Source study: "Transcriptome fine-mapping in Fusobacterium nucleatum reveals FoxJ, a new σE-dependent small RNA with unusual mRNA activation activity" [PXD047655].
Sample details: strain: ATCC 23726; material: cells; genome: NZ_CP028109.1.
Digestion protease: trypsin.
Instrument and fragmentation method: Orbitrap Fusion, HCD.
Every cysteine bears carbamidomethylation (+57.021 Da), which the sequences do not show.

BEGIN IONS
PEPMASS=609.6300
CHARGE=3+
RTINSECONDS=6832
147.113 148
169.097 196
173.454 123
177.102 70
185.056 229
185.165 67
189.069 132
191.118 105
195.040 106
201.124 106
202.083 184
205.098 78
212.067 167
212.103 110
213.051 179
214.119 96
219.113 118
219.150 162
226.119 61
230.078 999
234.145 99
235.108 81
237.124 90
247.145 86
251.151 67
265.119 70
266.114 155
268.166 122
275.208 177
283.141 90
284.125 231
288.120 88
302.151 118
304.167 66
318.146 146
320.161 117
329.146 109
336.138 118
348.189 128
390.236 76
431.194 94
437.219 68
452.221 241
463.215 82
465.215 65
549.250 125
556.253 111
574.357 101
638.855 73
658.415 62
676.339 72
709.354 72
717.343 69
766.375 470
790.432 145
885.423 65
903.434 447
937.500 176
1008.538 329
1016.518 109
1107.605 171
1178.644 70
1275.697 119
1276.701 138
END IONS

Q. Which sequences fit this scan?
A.
* DNVFATYIHGVFDNSK - secure

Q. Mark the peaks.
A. b2 230.078, y7 766.375, y8 903.434, y8^2 452.221, a2 202.083, b2-NH3 213.051, b2-H2O 212.067, y1 147.113, y3 348.189, int(FAT-H2O) 302.151, int(FAT) 320.161, y9 1016.518, b3 329.146, y2 234.145, y4 463.215, y6 709.354, y12^2 676.339, int(GVF) 304.167, y8-H2O 885.423